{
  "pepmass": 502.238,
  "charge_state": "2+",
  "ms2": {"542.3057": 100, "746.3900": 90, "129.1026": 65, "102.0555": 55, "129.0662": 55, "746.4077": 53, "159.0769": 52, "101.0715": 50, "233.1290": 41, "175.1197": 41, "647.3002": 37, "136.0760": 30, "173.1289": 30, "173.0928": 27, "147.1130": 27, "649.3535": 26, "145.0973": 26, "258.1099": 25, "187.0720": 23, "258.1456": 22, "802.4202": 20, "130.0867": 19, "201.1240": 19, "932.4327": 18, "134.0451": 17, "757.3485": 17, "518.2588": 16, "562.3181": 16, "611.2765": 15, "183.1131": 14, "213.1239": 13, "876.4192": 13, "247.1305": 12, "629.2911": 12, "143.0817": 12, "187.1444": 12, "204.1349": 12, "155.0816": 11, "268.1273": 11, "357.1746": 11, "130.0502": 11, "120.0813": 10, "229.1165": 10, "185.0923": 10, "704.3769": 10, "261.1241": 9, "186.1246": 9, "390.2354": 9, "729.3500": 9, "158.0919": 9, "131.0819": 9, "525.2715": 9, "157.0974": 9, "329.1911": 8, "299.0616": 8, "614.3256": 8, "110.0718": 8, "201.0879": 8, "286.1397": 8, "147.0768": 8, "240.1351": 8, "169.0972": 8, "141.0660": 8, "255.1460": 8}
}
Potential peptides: {"AGEVERDLD": "99%"}
Elemental formula: C40H66N12O18 | Calculated mass: 1002.4618 Da | Cleavages seen: 7 of 8 | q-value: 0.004 | Protein match: Plectin (PLEC, Q15149) | Position in protein: 572-580 | Species: Homo sapiens | Specificity: one end was not made by the enzyme
Explained peaks: 134.0451 is y1 +D; 247.1305 is y2 +L; 518.2588 is y4 +RD; 647.3002 is y5 +E; 932.4327 is y8 +GEV; 129.0662 is b2 +AG; 258.1099 is b3 +E; 357.1746 is b4 +V; 757.3485 is b7 +ERD; 229.1165 is y2-H2O; 629.2911 is y5-H2O; 729.3500 is y6-NH3; 101.0715 is a2; 268.1273 is internal GEV-H2O; 286.1397 is internal GEV; 102.0555 is imm(E)

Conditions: The sample under study is from Homo sapiens. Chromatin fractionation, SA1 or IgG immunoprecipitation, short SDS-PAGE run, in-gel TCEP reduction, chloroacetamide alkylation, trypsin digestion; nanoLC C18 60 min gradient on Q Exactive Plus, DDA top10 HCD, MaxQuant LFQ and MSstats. Experimental condition: strain: HCT116 RAD21-mAID-mClover OsTIR1; material: chromatin-bound protein immunoprecipitate. Digestion enzyme: trypsin. Where isotope peaks gave a fragment's charge, it was converted to its singly charged m/z.